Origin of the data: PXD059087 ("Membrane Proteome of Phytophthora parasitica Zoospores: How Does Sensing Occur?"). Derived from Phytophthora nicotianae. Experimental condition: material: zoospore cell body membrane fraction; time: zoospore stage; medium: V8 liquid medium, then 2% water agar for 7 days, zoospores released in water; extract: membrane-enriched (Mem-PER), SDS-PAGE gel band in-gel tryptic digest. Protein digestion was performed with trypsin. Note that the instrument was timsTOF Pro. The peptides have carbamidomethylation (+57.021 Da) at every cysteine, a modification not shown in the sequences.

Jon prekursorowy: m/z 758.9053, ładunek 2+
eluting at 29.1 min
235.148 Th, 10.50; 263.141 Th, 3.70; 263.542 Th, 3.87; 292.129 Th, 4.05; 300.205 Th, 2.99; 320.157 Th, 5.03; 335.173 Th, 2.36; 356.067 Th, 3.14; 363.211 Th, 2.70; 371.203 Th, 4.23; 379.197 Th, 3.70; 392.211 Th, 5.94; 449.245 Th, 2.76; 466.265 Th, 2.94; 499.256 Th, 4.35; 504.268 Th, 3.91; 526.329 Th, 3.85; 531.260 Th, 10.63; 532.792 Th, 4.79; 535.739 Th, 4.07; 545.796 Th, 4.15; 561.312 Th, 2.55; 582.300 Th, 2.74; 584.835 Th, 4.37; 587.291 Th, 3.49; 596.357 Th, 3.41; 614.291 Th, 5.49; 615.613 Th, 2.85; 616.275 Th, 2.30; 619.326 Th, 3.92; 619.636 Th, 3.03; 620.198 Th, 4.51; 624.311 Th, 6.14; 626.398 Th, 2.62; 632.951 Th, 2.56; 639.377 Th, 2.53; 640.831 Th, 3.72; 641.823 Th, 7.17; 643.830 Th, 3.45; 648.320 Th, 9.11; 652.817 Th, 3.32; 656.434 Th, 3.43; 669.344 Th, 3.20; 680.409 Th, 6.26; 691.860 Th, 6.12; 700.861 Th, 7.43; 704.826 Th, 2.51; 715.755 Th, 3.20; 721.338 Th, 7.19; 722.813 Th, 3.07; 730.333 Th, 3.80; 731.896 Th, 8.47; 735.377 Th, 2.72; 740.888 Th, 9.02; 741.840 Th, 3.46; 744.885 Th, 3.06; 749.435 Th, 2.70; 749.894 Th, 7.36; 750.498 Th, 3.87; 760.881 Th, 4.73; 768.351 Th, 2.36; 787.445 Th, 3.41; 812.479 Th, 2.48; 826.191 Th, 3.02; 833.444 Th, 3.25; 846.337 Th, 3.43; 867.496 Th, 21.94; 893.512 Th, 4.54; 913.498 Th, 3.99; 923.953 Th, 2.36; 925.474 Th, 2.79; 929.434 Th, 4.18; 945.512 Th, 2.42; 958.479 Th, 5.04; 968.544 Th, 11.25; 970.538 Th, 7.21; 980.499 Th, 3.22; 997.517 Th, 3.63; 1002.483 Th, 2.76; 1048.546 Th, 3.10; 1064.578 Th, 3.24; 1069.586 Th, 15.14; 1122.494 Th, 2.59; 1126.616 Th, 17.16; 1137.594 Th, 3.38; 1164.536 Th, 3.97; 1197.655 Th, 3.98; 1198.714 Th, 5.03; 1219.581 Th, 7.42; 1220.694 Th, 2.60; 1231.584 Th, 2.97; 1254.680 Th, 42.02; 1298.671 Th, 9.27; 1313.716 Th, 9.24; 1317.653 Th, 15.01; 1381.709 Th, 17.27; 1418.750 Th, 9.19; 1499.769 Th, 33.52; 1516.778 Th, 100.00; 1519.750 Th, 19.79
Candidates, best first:
1. VYGAGTTPLHLTSTV 99%
Modifications: none
Molecular formula: C68H109N17O22
Explained intensity: 28%
Backbone bonds with an ion: 8 of 14
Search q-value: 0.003
Peptide ends: one end was not made by the enzyme
Order not shown by the fragments: V1-Y2, P8-H10, L11-S13, T14-V15
Annotated peaks:
a2: 235.148
b2: 263.141
internal YGA: 292.129
b3: 320.157
b10^2+: 499.256
b6-H2O: 531.260
b13-H2O^2+: 640.831
precursor-H2O^2+: 749.894
y8: 867.496
y9: 968.544
b10: 997.517
y10: 1069.586
y11: 1126.616
y12: 1197.655
y13: 1254.680
b13: 1298.671
b14-H2O: 1381.709